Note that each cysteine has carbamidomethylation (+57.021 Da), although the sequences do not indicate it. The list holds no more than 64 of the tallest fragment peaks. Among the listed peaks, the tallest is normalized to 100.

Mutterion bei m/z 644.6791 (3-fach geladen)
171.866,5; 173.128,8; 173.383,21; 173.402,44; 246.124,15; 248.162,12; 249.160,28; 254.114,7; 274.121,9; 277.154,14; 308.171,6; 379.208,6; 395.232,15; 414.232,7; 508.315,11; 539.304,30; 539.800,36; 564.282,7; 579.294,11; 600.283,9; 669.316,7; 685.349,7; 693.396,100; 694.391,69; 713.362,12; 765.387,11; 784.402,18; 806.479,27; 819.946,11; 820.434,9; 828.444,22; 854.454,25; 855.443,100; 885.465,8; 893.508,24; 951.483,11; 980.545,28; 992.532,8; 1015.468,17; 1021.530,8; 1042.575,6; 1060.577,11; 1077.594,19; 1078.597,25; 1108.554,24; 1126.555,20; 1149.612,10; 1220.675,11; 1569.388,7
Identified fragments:
248.162	y2+
395.232	y3+
508.315	y4+
693.396	y6+
806.479	y7+
893.508	y8+
980.545	y9+
1077.594	y10+
539.304	y10++
828.444	y16++
277.154	b2+
600.283	b5+
713.362	b6+
784.402	b7+
855.443	b8+
1126.555	b11+
1060.577	y10-NH3+
1108.554	b11-H2O+
249.160	a2+
308.171	internal-GHI
379.208	internal-GHIA
539.800	y10++ M+1
1078.597	y10+ M+1
Leading candidate: YLQ(deam)GHIAAPSSLGQLFTK [highly likely]
Modified residues: deamidation on Q3
Chemical formula: C89H138N22O26
Monoisotopic mass: 1931.0153 Da
Precursor error: +0.1 ppm
Share of listed intensity explained: 63%
Bond coverage: 12 of 17
Protein match: Penicillin-binding protein A (pbpA, A0A0D8FUB7)
Location: 108-125
Organism: Ferrimicrobium acidiphilum
Neutral mass: 1931.015 Da

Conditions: Source species: Ferrimicrobium acidiphilum DSM 19497. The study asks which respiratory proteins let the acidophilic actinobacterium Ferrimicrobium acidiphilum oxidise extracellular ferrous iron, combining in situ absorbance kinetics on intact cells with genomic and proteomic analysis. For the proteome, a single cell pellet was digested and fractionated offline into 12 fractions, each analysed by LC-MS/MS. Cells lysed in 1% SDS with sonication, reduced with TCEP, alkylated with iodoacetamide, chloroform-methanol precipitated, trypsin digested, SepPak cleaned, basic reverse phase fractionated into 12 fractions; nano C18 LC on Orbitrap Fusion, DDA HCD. Sample details: run type: fraction series; strain: DSM 19497; material: cells; fraction: basic reverse phase fraction 03. Digest: trypsin. Precursors were fragmented using HCD; instrument: Orbitrap Fusion.